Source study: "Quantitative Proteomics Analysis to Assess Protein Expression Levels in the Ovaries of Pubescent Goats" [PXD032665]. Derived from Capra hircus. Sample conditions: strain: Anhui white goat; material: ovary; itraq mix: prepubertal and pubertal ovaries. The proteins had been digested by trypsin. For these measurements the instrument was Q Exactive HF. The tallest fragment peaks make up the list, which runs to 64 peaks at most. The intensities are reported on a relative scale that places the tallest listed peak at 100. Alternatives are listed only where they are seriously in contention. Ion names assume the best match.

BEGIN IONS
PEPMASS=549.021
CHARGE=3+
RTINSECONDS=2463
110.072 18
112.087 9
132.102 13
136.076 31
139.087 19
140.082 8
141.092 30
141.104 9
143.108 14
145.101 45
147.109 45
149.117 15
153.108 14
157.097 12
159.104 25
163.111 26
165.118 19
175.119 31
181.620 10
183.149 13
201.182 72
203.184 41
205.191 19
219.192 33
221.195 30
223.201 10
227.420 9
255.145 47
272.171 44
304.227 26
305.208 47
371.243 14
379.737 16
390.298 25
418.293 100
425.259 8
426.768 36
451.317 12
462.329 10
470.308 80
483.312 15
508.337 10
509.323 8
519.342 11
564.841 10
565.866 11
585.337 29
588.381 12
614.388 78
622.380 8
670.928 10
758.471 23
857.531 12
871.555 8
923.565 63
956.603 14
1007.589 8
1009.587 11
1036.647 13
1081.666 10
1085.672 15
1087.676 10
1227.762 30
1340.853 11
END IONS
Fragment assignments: 175.119 [y1]; 272.171 [y2]; 371.243 [y3]; 470.308 [y4]; 585.337 [y5]; 509.323 [y6^2]; 565.866 [y7^2]; 1227.762 [y8]; 614.388 [y8^2]; 418.293 [b1]; 588.381 [b5^2]; 255.145 [y2-NH3]; 390.298 [a1]; 758.471 [internal-PLK[+304.2054]D]; 956.603 [internal-PLK[+304.2054]DVV]; 112.087 [Imm-R-NH3]
Ranking: {"[+304.2054]-IPLK[+304.2054]DVVPR": 0.99}
Intensity explained: 37%; Bond coverage: 8 of 8; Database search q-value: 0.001; Protein match: Tyrosine-protein kinase (CSK, A0A452FQZ5); Protein positions: 390-398